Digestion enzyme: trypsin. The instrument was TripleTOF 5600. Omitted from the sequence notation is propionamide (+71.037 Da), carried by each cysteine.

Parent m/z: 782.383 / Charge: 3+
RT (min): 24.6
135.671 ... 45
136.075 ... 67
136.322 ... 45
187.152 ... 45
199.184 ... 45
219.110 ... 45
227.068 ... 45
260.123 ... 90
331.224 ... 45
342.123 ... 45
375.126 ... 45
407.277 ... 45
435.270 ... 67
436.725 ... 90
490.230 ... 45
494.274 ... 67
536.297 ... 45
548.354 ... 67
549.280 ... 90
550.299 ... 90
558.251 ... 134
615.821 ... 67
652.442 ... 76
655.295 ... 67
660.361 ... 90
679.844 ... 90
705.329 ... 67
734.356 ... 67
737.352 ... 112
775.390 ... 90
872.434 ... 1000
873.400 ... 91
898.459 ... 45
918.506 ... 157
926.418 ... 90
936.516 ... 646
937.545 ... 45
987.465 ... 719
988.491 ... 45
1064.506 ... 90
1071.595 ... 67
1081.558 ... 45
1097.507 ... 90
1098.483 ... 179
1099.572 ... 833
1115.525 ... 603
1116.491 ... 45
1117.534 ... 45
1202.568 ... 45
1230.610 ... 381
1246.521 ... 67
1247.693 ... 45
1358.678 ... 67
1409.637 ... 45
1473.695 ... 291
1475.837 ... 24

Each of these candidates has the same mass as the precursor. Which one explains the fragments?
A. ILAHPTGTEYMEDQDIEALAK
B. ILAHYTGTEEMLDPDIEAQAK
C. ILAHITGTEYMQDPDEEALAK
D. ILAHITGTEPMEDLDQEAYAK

Result: C, ILAHITGTEYMQDPDEEALAK. The matched b and y ions number 2 for A, 5 for B, 20 for C and 6 for D.

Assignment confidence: confident, 99%
Ions assigned: [(872.434, "y(8)"), (1099.572, "b(10)"), (987.465, "y(9)"), (936.516, "b(9)"), (1115.525, "y(10)"), (1230.610, "b(11)"), (1473.695, "b(13)"), (1098.483, "y(10)-17"), (918.506, "b(9)-18"), (737.352, "b(13)^2"), (260.123, "internal-TGT"), (436.725, "y(8)^2"), (550.299, "b(10)^2"), (660.361, "y(6)"), (679.844, "b(12)^2"), (775.390, "y(7)"), (1064.506, "b(19)^2"), (1097.507, "y(10)-18"), (136.075, "imm. Y"), (435.270, "b(4)"), (548.354, "b(5)"), (615.821, "b(11)^2"), (655.295, "internal-PDEEAL"), (705.329, "y(12)^2"), (1358.678, "b(12)"), (199.184, "a(2)"), (407.277, "a(4)"), (1081.558, "b(10)-18"), (1409.637, "y(12)")]